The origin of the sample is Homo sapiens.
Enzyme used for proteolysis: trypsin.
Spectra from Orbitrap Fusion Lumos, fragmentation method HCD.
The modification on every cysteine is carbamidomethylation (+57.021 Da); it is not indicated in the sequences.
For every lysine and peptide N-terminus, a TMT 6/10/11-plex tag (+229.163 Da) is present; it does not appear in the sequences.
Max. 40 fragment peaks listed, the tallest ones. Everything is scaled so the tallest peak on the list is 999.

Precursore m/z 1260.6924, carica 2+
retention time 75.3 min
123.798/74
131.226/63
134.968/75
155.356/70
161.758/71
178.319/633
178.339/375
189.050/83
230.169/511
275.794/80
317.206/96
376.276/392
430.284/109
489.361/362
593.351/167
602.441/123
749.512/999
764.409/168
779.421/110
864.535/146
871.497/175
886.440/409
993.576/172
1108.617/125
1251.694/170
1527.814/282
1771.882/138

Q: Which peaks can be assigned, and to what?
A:
  376.276 y1
  489.361 y2
  602.441 y3
  749.512 y4
  864.535 y5
  993.576 y6
  1108.617 y7
  871.497 y10^2
  317.206 b1
  430.284 b2
  593.351 b3
  779.421 b5
  1527.814 b9
  764.409 b9^2
  1771.882 b11
  886.440 b11^2
  1251.694 p-18^2
  230.169 whole tag

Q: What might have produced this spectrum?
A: SIYGEKFEDEN[Deamidated]FILK
Estimated probability: 0.99

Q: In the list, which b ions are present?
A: b1, b2, b3, b5, b9 and b11.

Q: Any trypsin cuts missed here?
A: 1, namely after K6.

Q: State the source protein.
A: Peptidyl-prolyl cis-trans isomerase A (PPIA, P62937), residues 77 to 91.

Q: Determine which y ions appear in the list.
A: y1, y2, y3, y4, y5, y6, y7 and y10.